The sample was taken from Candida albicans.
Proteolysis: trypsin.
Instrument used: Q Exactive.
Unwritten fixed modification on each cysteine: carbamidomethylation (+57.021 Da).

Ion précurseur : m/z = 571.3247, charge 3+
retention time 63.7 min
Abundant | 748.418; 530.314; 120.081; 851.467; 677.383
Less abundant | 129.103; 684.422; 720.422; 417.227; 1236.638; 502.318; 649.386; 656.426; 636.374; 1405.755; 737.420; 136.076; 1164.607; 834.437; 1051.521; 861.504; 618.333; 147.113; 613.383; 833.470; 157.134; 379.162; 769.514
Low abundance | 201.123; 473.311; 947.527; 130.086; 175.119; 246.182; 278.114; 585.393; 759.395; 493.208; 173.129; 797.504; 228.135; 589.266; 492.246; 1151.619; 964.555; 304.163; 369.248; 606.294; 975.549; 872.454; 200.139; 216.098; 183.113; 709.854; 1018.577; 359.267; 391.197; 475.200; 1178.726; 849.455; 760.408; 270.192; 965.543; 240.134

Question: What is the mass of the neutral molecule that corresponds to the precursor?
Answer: 1710.952 Da, found by subtracting 1.00728 from the m/z and multiplying the difference by 3.

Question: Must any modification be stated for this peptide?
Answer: Yes - oxidation on M3.

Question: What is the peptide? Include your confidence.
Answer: RIM(ox)LFALNTYNIVK
Match confidence: 0.99

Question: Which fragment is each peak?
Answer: b6 at 748.418, b4 at 530.314, F immonium at 120.081, y7 at 851.467, b5 at 677.383, y1-H2O at 129.103, b6-CH4SO at 684.422, a6 at 720.422, b3 at 417.227, a4 at 502.318, a5 at 649.386, y5 at 636.374, y6 at 737.420, Y immonium at 136.076, y7-NH3 at 834.437, b7 at 861.504, y1 at 147.113, b5-CH4SO at 613.383, internal-NTY at 379.162, y4 at 473.311, y8-NH3 at 947.527, y1-NH3 at 130.086, y2 at 246.182, internal-YN at 278.114, internal-NTYN at 493.208, b7-CH4SO at 797.504, internal-LN at 228.135, internal-LNTY at 492.246, y8 at 964.555, b8 at 975.549, internal-LN-CO at 200.139, internal-NT at 216.098, y3 at 359.267, internal-YNI at 391.197, b2 at 270.192

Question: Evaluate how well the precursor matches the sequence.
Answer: Calc. m/z 571.3236, error +1.9 ppm.

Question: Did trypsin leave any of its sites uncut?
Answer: Cleavage did not occur after R1; the total is 1.

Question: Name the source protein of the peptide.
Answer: Uncharacterized protein (CAALFM_C306050CA, A0A1D8PKI6), residues 86 to 99.

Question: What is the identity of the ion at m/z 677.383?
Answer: Ion b5 is the peak at m/z 677.383: the first 5 residues (RIMLF), charge 1+.